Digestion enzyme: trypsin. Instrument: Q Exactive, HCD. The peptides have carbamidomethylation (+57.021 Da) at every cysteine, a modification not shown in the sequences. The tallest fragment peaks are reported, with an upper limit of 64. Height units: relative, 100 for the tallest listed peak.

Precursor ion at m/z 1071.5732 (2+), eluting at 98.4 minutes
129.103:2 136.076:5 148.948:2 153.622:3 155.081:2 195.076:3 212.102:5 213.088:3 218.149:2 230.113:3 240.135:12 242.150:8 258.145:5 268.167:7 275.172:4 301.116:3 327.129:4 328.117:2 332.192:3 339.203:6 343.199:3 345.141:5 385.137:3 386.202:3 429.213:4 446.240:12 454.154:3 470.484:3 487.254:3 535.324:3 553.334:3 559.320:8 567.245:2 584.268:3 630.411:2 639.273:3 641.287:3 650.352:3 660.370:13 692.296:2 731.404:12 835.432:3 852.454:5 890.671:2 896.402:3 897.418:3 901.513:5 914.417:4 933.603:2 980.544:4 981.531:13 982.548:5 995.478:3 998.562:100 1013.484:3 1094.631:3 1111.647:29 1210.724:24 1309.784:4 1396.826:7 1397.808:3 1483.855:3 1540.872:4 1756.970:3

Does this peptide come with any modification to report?
No.

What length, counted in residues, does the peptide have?
The peptide is 22 residues long.

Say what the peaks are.
998.562  y10
1111.647  y11
1210.724  y12
981.531  y10-17
660.370  y6
240.135  b3-18
731.404  y7
446.240  y4
242.150  internal-IQ
559.320  y5
268.167  internal-LPG
1396.826  y14
339.203  internal-PGIA
901.513  y9
258.145  b3
212.102  internal-QT-18
345.141  internal-QTD
1309.784  y13
914.417  b10-18
327.129  internal-QTD-18
1540.872  y16
980.544  y10-18
429.213  y4-17
1483.855  y15
1094.631  y11-17
230.113  internal-QT
1756.970  y18
1013.484  b11-18
386.202  b4
343.199  internal-IQT
487.254  b5
584.268  b6-18
641.287  b7-18
332.192  y3
553.334  internal-PGIATL
129.103  y1-18
218.149  y2
155.081  internal-PG

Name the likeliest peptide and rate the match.
- GSIQTDGSSVVLPGIATLNNAK	99%